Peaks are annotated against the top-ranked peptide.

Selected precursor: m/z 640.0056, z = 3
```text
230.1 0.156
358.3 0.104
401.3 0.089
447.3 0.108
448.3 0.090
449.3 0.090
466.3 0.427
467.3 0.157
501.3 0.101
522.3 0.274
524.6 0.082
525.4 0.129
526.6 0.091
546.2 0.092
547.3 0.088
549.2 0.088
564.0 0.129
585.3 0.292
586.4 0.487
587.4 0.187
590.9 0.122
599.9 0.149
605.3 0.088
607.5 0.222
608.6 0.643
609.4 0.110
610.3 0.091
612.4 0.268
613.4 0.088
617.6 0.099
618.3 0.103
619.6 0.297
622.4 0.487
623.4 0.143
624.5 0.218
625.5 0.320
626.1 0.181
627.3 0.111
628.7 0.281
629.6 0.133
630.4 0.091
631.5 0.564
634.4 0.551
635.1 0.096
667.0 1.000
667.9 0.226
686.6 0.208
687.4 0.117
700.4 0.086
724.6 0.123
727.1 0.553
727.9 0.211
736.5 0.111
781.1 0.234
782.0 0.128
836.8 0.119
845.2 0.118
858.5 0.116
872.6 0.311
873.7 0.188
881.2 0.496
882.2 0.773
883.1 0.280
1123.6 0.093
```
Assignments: 466.3 -> y4, 622.4 -> y5, 667.0 -> y12^2, 724.6 -> y13^2, 781.1 -> y14^2, 358.3 -> b1, 586.4 -> b3, 700.4 -> b4, 858.5 -> b6, 727.1 -> b11^2, 872.6 -> b14^2, 634.4 -> parent-18^3, 467.3 -> y4 iso1, 587.4 -> b3 iso1, 623.4 -> y5 iso1
Sequences that fit:
- (tmt)-QIDNTGSSTYRPPPR	very high
Modifications: a TMT 6/10/11-plex tag on the N-terminus; Theoretical neutral mass: 1916.9907 Da; Bonds covered: 8 of 14; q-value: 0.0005; Source protein: Palmitoyltransferase ZDHHC18 (ZDHHC18, Q9NUE0); Location: 164-178; Neutral mass: 1916.995 Da; Residues the ladder does not order: T5-G6, S7-Y10

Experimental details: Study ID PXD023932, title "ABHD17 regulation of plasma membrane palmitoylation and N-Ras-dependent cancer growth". The material is from Homo sapiens. Conditions of this sample: strain: OCI-AML3; material: cells. The digestion used trypsin. Precursor fragmentation: CID. Low-resolution MS/MS; allow 0.5 m/z on fragment masses.